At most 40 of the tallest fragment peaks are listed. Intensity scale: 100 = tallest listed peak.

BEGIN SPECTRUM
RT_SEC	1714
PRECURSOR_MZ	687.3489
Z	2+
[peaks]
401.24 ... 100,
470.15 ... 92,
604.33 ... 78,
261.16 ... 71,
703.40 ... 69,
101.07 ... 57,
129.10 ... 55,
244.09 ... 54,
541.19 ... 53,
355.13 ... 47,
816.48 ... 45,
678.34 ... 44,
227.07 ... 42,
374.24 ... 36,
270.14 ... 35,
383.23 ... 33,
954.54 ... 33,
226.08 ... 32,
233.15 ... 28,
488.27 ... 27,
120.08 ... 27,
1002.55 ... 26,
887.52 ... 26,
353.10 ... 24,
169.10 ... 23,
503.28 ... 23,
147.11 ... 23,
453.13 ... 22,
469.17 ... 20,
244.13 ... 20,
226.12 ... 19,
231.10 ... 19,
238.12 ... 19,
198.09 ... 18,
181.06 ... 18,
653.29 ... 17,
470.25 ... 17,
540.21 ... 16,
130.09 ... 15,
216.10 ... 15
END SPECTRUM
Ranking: {"QDQDALVTELNK": "99%"}
Elemental formula: C57H96N16O23
Precursor error: -0.1 ppm
Backbone bonds with an ion: 10 of 11
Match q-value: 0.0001
Taxon: Myxococcus xanthus
Interpreted peaks: 101.07 (a1), 129.10 (y1-H2O), 130.09 (y1-NH3), 147.11 (y1), 216.10 (a2), 226.08 (b2-H2O), 227.07 (b2-NH3), 231.10 (int. TE), 244.09 (b2), 244.13 (y2-NH3), 261.16 (y2), 355.13 (b3-NH3), 374.24 (y3), 469.17 (b4-H2O), 470.15 (b4-NH3), 503.28 (y4), 540.21 (b5-H2O), 541.19 (b5-NH3), 604.33 (y5), 653.29 (b6-H2O), 678.34 (p-H2O++), 703.40 (y6), 816.48 (y7), 887.52 (y8), 1002.55 (y9)

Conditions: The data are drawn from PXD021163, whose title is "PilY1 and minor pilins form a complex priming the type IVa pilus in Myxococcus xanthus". The sample derives from Myxococcus xanthus DK 1622. Sample details: strain: DK1622 derivative. Proteins were proteolysed with trypsin. Acquisition instrument: Q Exactive.